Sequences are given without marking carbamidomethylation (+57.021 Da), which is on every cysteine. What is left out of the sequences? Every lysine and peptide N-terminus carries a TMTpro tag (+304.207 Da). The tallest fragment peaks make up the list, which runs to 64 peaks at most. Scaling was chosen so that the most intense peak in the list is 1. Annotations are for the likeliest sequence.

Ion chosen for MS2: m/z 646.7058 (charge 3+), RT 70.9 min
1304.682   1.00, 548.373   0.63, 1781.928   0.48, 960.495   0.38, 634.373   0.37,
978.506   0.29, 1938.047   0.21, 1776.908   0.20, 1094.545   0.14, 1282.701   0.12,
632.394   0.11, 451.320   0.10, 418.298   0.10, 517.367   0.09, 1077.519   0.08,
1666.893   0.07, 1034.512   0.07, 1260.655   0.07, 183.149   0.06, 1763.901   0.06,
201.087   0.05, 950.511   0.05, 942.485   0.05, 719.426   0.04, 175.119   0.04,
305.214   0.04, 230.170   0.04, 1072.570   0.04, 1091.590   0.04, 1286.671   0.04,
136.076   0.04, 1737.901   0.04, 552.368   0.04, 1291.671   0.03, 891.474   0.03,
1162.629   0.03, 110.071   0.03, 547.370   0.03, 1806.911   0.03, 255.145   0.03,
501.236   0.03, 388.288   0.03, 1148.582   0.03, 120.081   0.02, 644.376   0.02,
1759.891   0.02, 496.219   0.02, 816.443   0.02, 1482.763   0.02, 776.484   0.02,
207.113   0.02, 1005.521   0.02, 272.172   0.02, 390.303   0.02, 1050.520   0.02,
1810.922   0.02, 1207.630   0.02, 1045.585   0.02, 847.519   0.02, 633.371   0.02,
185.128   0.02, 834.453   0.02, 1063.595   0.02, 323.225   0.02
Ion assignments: 451.320 (y(1) +K), 548.373 (y(2) +P), 776.484 (y(4) +EV), 847.519 (y(5) +A), 418.298 (b(1) +L), 517.367 (b(2) +V), 632.394 (b(3) +D), 719.426 (b(4) +S), 834.453 (b(5) +D), 891.474 (b(6) +G), 978.506 (b(7) +S), 1091.590 (b(8) +L), 1162.629 (b(9) +A), 1291.671 (b(10) +E), 816.443 (b(5)-H2O), 960.495 (b(7)-H2O), 390.303 (a(1)), 950.511 (a(7)), 1063.595 (a(8)), 305.214 (cleaved tag)
Top hit: LVDSDGSLAEVPK - 99%
Calculated mass: 1937.0967 Da
Bonds covered: 12 of 12
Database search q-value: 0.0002
Source protein: Metalloreductase STEAP3 (Steap3, Q5RKL5)
Location: 14-26
Stretches of unproven order: none

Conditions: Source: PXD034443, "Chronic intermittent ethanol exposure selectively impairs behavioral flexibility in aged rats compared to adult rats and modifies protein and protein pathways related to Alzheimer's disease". Biological source: Rattus norvegicus. Recorded for this sample: material: hippocampus; time: young adult (8 weeks old at start); tmt mix: ethanol gavage and water gavage rats; fraction: 22. The peptides result from digestion with trypsin. MS instrument: Q Exactive HF.